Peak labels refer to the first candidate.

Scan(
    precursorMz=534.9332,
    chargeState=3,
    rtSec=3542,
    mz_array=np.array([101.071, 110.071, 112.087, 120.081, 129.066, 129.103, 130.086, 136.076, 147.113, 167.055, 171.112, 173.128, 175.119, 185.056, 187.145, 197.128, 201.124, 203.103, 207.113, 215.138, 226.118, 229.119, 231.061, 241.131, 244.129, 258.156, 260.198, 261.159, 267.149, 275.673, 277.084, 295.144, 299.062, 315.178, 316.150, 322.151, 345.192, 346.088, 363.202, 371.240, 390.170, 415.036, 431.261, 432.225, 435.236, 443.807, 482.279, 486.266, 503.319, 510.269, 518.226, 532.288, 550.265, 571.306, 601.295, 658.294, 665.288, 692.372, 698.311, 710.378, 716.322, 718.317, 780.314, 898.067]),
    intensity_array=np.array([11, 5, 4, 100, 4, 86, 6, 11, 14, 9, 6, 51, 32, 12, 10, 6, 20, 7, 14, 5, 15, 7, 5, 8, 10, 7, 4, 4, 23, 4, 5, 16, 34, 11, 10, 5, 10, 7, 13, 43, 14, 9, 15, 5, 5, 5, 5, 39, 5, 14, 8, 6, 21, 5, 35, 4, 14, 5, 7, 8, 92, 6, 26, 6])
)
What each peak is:
112.09  imm. R-NH3
120.08  imm. F
175.12  y1
258.16  y2-CH4SO
316.15  internal SLD
322.15  y2
345.19  b3-H2O
346.09  internal DDD
363.20  b3
371.24  y3-CH4SO
435.24  y3
486.27  y4-CH4SO
510.27  b4
550.27  y4
601.30  y5-CH4SO
665.29  y5
692.37  b6-H2O
710.38  b6
780.31  y6
Putative IDs:
* SKFFLSLDDDLM(+15.99)R | 99%
Theoretical neutral mass: 1601.7759 Da
Bond coverage: 9 of 12
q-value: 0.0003
Neutral mass: 1601.778 Da

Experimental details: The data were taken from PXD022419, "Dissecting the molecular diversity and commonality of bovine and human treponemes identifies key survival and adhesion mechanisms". Recorded for this sample: material: cell pellet. Proteolysis was carried out with trypsin. The peptides were measured on Q Exactive.